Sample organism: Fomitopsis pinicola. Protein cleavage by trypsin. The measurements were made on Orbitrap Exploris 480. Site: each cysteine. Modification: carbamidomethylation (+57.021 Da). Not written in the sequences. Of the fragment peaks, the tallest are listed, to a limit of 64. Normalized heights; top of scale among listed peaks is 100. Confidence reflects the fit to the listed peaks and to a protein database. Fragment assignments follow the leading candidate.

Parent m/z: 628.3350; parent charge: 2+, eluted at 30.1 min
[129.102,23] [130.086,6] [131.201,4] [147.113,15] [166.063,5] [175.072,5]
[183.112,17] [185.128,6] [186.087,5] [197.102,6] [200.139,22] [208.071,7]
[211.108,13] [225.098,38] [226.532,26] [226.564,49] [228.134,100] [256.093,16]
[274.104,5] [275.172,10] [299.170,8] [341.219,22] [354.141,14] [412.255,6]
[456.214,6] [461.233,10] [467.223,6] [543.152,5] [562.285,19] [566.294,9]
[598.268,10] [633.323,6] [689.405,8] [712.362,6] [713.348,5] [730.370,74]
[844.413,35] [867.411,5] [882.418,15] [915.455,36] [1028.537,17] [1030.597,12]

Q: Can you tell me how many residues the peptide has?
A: The peptide is 12 residues long.

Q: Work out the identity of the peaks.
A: 147.113 -> y1 +K; 275.172 -> y2 +Q; 461.233 -> y4 +GE; 562.285 -> y5 +T; 633.323 -> y6 +A; 730.370 -> y7 +P; 844.413 -> y8 +N; 915.455 -> y9 +A; 1028.537 -> y10 +I; 228.134 -> b2 +LN; 341.219 -> b3 +I; 412.255 -> b4 +A; 129.102 -> y1-18; 130.086 -> y1-17; 712.362 -> y7-18; 713.348 -> y7-17; 211.108 -> b2-17; 200.139 -> a2; 185.128 -> int IA; 186.087 -> int AN; 299.170 -> int NIA

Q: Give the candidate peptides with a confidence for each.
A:
1. LNIANPATGEQK | 0.99

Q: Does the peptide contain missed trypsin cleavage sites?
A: No missed sites.